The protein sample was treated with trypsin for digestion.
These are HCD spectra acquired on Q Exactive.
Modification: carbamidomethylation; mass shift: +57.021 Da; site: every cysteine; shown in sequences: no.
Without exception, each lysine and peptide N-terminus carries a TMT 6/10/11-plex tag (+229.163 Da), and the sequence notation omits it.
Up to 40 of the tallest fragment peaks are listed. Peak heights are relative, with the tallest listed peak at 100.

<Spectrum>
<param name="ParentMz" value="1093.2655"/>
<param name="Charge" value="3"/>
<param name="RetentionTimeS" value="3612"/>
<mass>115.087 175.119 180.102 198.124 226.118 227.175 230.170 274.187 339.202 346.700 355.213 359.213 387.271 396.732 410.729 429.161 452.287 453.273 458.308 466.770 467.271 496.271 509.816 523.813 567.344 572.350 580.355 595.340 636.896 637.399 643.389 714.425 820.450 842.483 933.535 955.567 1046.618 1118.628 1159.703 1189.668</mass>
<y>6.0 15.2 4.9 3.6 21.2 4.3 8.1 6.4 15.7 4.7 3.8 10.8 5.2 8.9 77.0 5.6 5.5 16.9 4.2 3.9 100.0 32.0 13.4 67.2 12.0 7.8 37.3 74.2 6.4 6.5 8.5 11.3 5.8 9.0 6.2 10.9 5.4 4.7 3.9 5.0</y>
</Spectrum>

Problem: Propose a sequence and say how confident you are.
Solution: EHVPQLLLLLM(ox)AGPSEDAYLQAANALVR (99%)

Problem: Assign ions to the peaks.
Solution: 175.119 y1, 274.187 y2, 387.271 y3, 458.308 y4, 572.350 y5, 643.389 y6, 714.425 y7, 842.483 y8, 955.567 y9, 1118.628 y10, 1189.668 y11, 359.213 b1, 496.271 b2, 595.340 b3, 346.700 b4^2, 820.450 b5, 410.729 b5^2, 933.535 b6, 467.271 b6^2, 1046.618 b7, 523.813 b7^2, 1159.703 b8, 580.355 b8^2, 636.896 b9^2, 567.344 a3, 198.124 int PQ-CO, 226.118 int PQ, 227.175 int LL, 339.202 int PQL, 429.161 int PSED, 452.287 int PQLL, 230.170 cleaved tag, 637.399 b9^2+i

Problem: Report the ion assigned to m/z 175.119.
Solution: You are looking at y1 at m/z 175.119, which corresponds to the last residue (R), charge 1+.

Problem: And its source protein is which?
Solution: Collagen alpha-3(VI) chain (Col6a3, E9PWQ3), residues 740 to 767.